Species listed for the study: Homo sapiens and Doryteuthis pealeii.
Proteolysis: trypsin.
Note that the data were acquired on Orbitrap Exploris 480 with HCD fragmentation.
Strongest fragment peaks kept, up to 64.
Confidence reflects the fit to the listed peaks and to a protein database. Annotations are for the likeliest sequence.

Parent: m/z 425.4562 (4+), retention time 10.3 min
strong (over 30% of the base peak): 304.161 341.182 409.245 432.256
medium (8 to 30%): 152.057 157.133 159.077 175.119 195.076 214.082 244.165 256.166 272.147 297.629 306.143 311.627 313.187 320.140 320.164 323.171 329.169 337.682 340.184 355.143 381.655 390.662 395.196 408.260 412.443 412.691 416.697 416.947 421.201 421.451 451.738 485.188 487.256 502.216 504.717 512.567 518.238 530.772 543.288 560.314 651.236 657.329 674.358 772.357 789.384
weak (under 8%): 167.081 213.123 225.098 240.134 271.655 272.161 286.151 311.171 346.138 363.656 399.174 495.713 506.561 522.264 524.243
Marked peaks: internal SA 159.077, y1 175.119, internal HS 225.098, b2-H2O 240.134, y4-H2O^2+ 271.655, y4-NH3^2+ 272.147, internal SAL 272.161, y2-H2O 286.151, y2 304.161, b5-NH3^2+ 311.627, b5^2+ 320.140, y5-NH3^2+ 329.169, y5^2+ 337.682, b6-NH3^2+ 355.143, b6^2+ 363.656, b7-NH3^2+ 390.662, y6^2+ 395.196, b7^2+ 399.174, parent-NH3^4+ 421.201, y3 432.256, y7^2+ 451.738, b4-NH3 485.188, y8^2+ 487.256, b4 502.216, b9-NH3^2+ 504.717, y9-NH3^2+ 522.264, y13^3+ 524.243, y9^2+ 530.772, y4-NH3 543.288, y4 560.314, y5-NH3 657.329, y5 674.358, y6-NH3 772.357, y6 789.384
Possible peptides:
- KEEDHSALDNQKER	0.99
Modified residues: none
Elemental formula: C68H111N23O28
Calculated monoisotopic mass: 1697.7969 Da
Mass error: -0.7 ppm
Bond coverage: 11 of 13
Protein match: Myosin heavy chain V (MyoV, Q9U487)